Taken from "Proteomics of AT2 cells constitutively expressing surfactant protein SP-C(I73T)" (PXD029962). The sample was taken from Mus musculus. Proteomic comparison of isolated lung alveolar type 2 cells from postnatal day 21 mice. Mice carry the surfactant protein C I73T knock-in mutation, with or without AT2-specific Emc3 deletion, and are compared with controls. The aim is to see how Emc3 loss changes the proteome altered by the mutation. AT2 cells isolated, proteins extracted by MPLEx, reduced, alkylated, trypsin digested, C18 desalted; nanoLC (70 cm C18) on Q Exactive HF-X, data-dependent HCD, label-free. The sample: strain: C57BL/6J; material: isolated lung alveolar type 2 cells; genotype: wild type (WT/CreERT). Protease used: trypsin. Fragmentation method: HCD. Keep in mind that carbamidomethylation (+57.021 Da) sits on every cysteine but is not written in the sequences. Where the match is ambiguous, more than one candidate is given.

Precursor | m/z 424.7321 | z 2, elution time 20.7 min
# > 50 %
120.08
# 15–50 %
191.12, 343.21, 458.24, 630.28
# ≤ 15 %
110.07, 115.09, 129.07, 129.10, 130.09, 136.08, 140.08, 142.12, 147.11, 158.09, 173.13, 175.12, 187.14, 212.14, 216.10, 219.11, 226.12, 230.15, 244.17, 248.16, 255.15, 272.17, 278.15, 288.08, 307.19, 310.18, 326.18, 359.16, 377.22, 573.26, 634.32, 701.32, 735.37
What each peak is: y1 +K 147.11, y2 +M 278.15, y3 +V 377.22, y5 +EQ 634.32, y6 +T 735.37, y1-H2O 129.10, y1-NH3 130.09, a2 187.14
Candidates:
#1 ITEQVMK (highly likely, 90%)
Modifications: none | Formula: C36H65N9O12S | Calculated monoisotopic mass: 847.4473 Da | Explained intensity: 8% | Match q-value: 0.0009 | Source protein: Glutathione peroxidase 7 (Gpx7, Q99LJ6) | Residues: 171-177 | Organism: Mus musculus | Residues the ladder does not order: E3-Q4